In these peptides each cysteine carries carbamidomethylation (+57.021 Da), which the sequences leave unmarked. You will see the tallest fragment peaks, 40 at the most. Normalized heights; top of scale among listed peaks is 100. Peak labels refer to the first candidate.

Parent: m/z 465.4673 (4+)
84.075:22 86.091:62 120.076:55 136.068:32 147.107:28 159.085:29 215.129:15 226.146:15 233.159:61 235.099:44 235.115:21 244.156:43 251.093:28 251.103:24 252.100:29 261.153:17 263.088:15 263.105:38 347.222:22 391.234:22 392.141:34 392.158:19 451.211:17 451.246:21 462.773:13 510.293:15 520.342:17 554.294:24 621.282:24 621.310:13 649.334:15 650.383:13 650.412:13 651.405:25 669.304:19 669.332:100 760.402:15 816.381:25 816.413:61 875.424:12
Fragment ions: 235.115 a2, 263.105 b2, 392.141 b3, 510.293 y4, 621.282 y10^2, 669.304 y11-NH3^2, 760.402 y6, 875.424 y7
Best hit: DFEIIDNHDYSYTVK (0.90)
Chemical formula: C84H119N19O29 | Precursor mass error: -1.1 ppm | Cleavages seen: 6 of 14 | Taxon: Homo sapiens | Measured neutral mass: 1857.840 Da

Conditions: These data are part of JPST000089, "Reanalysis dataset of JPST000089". Sample source (organism): Homo sapiens. Peptides were identified with three search engines combined by a search-engine-independent score at 1% false discovery rate. Runs appear to be repeated analyses of one cell line without experimental groups. Conditions of this sample: strain: TIG-120; material: dermal fibroblast cells. Protease: trypsin. The instrument in this experiment was TripleTOF 5600.